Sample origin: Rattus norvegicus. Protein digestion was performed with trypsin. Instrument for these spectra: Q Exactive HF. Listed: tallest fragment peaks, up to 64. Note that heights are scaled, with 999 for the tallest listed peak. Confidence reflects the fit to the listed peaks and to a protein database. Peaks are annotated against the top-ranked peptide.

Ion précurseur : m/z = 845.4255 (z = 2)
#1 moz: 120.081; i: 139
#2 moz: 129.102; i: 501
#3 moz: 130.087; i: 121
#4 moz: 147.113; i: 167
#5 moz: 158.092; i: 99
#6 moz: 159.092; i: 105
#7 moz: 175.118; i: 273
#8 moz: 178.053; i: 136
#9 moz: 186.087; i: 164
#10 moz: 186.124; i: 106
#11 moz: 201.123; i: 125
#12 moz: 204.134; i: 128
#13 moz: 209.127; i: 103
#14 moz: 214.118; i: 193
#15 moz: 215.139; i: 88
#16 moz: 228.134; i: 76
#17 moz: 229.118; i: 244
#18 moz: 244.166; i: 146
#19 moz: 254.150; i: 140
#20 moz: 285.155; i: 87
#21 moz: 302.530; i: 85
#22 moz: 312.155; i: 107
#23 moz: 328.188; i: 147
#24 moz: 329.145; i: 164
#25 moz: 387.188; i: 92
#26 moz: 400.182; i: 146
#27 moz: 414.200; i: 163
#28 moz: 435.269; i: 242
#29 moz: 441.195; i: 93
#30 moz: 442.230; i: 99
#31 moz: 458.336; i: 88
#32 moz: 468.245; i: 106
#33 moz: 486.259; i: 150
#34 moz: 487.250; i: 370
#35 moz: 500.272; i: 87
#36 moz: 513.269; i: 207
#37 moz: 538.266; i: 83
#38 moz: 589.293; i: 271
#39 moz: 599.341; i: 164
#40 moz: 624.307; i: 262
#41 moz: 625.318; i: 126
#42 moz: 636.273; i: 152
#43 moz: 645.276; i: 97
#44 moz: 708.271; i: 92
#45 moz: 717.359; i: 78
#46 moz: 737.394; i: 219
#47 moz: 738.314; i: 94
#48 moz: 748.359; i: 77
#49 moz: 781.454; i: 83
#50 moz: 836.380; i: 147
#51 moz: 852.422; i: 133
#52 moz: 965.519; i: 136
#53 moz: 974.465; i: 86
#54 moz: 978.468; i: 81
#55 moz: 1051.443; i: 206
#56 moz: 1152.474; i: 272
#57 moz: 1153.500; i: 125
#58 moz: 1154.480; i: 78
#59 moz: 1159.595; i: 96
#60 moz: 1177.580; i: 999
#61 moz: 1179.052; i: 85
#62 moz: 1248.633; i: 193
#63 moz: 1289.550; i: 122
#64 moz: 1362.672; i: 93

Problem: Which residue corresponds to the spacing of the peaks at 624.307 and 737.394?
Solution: The two peaks differ by 113.087; this matches leucine or isoleucine (L/I), residue mass 113.084.

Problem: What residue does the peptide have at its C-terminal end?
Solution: The residue is lysine (K).

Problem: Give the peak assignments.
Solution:
y(11)	1177.580
y(1)-H2O	129.102
y(5)	487.250
y(11)(2+)	589.293
y(6)	624.307
b(2)	229.118
y(7)	737.394
b(5)	513.269
y(12)	1248.633
y(1)	147.113
int. DVN	329.145
b(3)	328.188
int. DVNA	400.182
y(9)	965.519
y(8)	852.422
y(2)	204.134
a(2)	201.123
y(1)-NH3	130.087
y(2)-H2O	186.124
b(4)	442.230
y(11)-H2O	1159.595
int. PDID	441.195
y(13)	1362.672
int. VNA	285.155

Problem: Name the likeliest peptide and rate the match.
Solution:
1. LDVNAPDIDIHGPEGK (0.99)

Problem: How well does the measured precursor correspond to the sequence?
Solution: Calculated m/z: 845.4258; error: -0.3 ppm.

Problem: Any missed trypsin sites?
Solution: No missed sites.